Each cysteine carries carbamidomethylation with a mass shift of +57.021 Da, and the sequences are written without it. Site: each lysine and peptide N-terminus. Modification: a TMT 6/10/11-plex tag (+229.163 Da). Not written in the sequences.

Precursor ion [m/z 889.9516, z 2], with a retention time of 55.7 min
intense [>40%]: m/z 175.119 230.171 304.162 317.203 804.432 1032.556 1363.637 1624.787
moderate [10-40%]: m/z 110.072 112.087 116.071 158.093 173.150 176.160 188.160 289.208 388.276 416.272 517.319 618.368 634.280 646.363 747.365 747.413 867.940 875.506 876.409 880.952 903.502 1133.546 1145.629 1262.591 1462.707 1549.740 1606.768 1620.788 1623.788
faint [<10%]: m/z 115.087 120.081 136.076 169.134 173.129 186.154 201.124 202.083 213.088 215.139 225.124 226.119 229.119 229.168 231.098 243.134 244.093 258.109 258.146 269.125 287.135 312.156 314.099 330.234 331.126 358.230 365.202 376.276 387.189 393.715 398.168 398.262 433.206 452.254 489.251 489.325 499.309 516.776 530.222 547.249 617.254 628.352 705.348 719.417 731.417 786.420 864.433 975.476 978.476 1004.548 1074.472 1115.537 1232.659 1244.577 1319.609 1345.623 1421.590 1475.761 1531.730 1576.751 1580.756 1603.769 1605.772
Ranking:
- SVTETGVELSNEER [0.99]
Modified residues: only the fixed ones
Formula: C70[13C]4H124N19[15N]O30
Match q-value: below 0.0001
Residues the ladder does not order: none
Explained peaks: 230.171 intact tag; 175.119 y1; 317.203 b1; 804.432 b6; 304.162 y2; 1363.637 y12; 1133.546 y10; 646.363 b4; 416.272 b2; 903.502 b7; 747.365 y6; 388.276 a2; 1462.707 y13; 880.952 precursor-H2O++; 289.208 a1; 517.319 b3; 158.093 y1-NH3; 1262.591 y11; 747.413 b5; 875.506 a7; 618.368 a4; 1145.629 b9; 634.280 y5; 112.087 imm(R-NH3); 876.409 y7; 530.222 y4-NH3; 244.093 int NE; 547.249 y4; 975.476 y8; 1232.659 b10; 287.135 y2-NH3; 201.124 int VT; 786.420 b6-H2O; 202.083 int SN; 719.417 a5; 258.146 int TGV; 1115.537 y10-H2O; 433.206 y3; 489.325 a3; 225.124 int EL-H2O; 173.129 int VT-CO; 229.119 int VE; 628.352 b4-H2O; 1345.623 y12-H2O; 215.139 int EL-CO; 387.189 int ETGV; 231.098 int TE; 398.262 b2-H2O; 213.088 int TE-H2O; 617.254 y5-NH3; 243.134 int EL; 331.126 int SNE; 1244.577 y11-H2O; 499.309 b3-H2O

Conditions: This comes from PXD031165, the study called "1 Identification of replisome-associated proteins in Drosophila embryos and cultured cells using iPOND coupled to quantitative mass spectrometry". The sample was taken from Drosophila melanogaster. Experimental condition: extract: iPOND streptavidin pull-down of EdU-labelled nascent chromatin; multiplexed conditions: EdU pulse and thymidine chase replicates. Digest: trypsin. Fragmentation = HCD.